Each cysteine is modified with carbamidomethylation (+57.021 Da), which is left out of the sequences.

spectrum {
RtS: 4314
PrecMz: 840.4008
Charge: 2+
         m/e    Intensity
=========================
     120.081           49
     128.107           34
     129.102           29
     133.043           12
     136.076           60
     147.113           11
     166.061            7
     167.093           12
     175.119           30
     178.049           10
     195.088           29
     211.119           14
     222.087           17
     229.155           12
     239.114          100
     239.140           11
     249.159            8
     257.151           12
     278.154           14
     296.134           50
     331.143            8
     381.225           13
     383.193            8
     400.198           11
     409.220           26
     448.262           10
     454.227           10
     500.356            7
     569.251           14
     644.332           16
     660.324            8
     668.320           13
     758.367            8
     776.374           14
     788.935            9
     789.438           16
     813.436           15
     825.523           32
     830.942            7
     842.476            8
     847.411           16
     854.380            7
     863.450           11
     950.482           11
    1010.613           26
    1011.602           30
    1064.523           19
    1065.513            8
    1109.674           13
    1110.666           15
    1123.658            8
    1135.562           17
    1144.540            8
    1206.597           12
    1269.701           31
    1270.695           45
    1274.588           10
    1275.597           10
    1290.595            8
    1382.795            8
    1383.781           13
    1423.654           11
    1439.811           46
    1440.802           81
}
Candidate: [Acetyl]-ITGCAANSGMNIAVMK
Certainty: speculative
Other contenders: none
Measured neutral mass: 1678.787 Da
Interpreted peaks: 147.113 y1 | 278.154 y2 | 448.262 y4 | 863.450 y8 | 950.482 y9 | 1064.523 y10 | 1135.562 y11 | 1206.597 y12 | 1423.654 y14 | 257.151 b2 | 129.102 y1-H2O | 239.140 b2-H2O | 128.107 a1 | 229.155 a2 | 133.043 immonium C(cam)

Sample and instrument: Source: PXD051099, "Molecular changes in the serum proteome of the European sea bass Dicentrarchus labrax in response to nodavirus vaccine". The sample was sourced from Dicentrarchus labrax. The study characterises the serum proteome of European sea bass by shotgun proteomics and compares serum from fish vaccinated against red-spotted grouper nervous necrosis nodavirus (RGNNV) with serum from unvaccinated fish. Digestion enzyme: trypsin. Which instrument? Orbitrap Exploris 480.